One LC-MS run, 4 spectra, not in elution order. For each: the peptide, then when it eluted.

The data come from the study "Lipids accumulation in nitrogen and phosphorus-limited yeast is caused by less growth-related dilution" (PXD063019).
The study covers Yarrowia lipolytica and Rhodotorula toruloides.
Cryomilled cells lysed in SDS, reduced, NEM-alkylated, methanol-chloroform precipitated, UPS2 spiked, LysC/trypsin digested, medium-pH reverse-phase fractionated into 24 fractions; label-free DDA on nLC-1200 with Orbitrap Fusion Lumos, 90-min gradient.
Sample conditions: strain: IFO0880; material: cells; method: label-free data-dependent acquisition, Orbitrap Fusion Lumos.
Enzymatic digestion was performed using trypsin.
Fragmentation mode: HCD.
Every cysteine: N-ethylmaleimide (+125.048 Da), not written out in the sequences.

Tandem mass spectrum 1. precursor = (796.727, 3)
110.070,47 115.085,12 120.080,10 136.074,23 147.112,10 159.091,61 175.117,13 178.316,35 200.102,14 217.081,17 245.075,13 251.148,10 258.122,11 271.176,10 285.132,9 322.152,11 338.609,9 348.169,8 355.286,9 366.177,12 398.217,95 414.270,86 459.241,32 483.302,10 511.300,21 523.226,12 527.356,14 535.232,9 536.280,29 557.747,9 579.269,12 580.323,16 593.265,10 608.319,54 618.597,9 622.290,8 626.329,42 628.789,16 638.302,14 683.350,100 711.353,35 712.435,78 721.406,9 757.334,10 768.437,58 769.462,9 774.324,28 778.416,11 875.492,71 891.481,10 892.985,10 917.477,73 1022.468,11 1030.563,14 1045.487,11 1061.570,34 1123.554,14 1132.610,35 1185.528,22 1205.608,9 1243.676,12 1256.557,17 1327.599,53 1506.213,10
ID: AAGVGAQHSQDYAAWYGQIPGLK - 99%
Fragment matches: y4 at 414.270; y7 at 712.435; y8 at 875.492; Imm-W at 159.091; b14 at 1327.599; Imm-H at 110.070; y10 at 1132.610; y9 at 1061.570; Imm-Y at 136.074; b12 at 1185.528; b13 at 1256.557; b13++ at 628.789; b3 at 200.102; y5 at 527.356; y21++ at 1123.554; a2 at 115.085; b11 at 1022.468; internal AW at 258.122; b15++ at 757.334; b12++ at 593.265; y1 at 147.112
tR = 67.7 min

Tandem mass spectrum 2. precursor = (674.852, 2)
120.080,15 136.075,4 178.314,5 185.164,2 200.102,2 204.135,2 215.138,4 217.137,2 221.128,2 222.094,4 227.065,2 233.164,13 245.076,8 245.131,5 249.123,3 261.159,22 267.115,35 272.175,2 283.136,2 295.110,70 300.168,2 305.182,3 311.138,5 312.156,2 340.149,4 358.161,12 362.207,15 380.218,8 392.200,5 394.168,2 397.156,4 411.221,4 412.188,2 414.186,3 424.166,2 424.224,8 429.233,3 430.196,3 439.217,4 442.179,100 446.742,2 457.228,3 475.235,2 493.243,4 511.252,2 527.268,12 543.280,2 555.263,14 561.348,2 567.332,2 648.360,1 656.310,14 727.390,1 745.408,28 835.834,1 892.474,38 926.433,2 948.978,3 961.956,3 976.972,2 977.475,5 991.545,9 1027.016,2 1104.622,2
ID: EDLVFPTEITGK - 99%
Fragment matches: y8 at 892.474; y7 at 745.408; Imm-F at 120.080; b3 at 358.161; y9 at 991.545; b2 at 245.076; b4-H2O at 439.217; b3-H2O at 340.149; b4 at 457.228; a4 at 429.233; y3 at 305.182; y8++ at 446.742; y10 at 1104.622; b2-H2O at 227.065; y2 at 204.135; y6 at 648.360
tR = 68.9 min

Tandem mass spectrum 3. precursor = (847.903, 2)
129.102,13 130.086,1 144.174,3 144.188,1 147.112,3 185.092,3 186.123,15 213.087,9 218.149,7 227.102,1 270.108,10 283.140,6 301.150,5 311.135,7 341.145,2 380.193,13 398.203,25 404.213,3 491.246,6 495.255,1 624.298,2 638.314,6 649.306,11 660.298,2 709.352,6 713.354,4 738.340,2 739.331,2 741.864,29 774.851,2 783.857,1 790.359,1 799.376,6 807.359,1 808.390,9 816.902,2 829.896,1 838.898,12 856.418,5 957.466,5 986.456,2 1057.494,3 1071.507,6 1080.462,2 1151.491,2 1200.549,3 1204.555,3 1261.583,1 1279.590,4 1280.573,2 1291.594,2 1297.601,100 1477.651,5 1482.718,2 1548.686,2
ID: PDGKPENTFAFSGEAK - 99%
Fragment matches: y12 at 1297.601; y14++ at 741.864; b4 at 398.203; internal GK at 186.123; b4-H2O at 380.193; y1-H2O at 129.102; p-H2O++ at 838.898; y12++ at 649.306; b3 at 270.108; b2 at 213.087; y2 at 218.149; y7 at 709.352; y6 at 638.314; y10 at 1071.507; y5 at 491.246; y15++ at 799.376; internal DGK at 301.150; b14 at 1477.651; y8 at 856.418; y9 at 957.466; y13++ at 713.354; y12-H2O at 1279.590; y4 at 404.213; b11 at 1204.555; y1 at 147.112; a2 at 185.092; b10 at 1057.494; y11 at 1200.549; b6 at 624.298; b15 at 1548.686; b14++ at 739.331; b15++ at 774.851; b9 at 986.456; y14 at 1482.718; b12 at 1291.594; b7 at 738.340; internal PENTFA at 660.298; y12-NH3 at 1280.573; internal PEN at 341.145; internal PE at 227.102; y1-NH3 at 130.086; b5 at 495.255
tR = 45.5 min

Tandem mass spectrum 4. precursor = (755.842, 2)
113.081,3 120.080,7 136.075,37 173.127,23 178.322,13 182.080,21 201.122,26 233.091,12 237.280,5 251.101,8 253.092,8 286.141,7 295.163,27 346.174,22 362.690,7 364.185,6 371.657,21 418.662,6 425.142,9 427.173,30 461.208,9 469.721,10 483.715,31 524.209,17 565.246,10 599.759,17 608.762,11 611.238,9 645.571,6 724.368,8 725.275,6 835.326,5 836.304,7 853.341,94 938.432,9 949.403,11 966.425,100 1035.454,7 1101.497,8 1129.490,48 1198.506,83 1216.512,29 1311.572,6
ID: DHGDVSNQLYSLY - 99%
Fragment matches: b9 at 966.425; b8 at 853.341; b11-H2O at 1198.506; b10 at 1129.490; Imm-Y at 136.075; b9++ at 483.715; b8++ at 427.173; b11 at 1216.512; y2 at 295.163; internal SL at 201.122; internal SL-CO at 173.127; y1 at 182.080; b5 at 524.209; b11-H2O++ at 599.759; internal YS-H2O at 233.091; b11++ at 608.762; b9-NH3 at 949.403; b10++ at 565.246; a9 at 938.432; b4 at 425.142; b6 at 611.238; internal YS at 251.101; a10 at 1101.497; b2 at 253.092; b8-NH3 at 836.304; b8-NH3++ at 418.662; b7 at 725.275; y3-H2O at 364.185; b8-H2O at 835.326
tR = 64.1 min